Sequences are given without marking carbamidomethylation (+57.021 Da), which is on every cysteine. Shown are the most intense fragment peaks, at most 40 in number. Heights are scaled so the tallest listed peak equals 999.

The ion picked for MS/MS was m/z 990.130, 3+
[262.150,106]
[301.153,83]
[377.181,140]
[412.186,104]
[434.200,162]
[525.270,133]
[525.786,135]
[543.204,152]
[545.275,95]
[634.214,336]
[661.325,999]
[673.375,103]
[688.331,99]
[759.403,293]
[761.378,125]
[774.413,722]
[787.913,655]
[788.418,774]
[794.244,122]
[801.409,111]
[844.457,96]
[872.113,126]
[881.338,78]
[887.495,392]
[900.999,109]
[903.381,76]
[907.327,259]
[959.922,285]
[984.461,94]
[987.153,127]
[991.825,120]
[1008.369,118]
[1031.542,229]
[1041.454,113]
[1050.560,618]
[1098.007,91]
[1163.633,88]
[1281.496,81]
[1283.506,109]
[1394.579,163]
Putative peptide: DDSGCVCITCLIGPEQIYLINIGDSR (high, 99%)
Calculated mass: 2967.3776 Da
Intensity explained: 77%
Bonds covered: 16 of 25
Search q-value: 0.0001
Measured neutral mass: 2967.368 Da
Order not fixed by the main ion series: D1-V6, P14-Q16, N21-I22, S25-R26
Labelled peaks: 262.150 y2, 377.181 y3, 434.200 y4, 661.325 y6, 774.413 y7, 887.495 y8, 1050.560 y9, 525.786 y9^2, 1163.633 y10, 759.403 y13^2, 787.913 y14^2, 844.457 y15^2, 900.999 y16^2, 1031.542 y18^2, 634.214 b6, 794.244 b7, 907.327 b8, 1008.369 b9, 1281.496 b11, 1394.579 b12, 984.461 parent-17^3, 412.186 int GPEQ, 788.418 y14^2+i

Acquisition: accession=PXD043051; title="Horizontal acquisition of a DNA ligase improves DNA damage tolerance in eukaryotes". Biological source: Adineta vaga. Protease: trypsin. Instrument of acquisition: timsTOF Pro.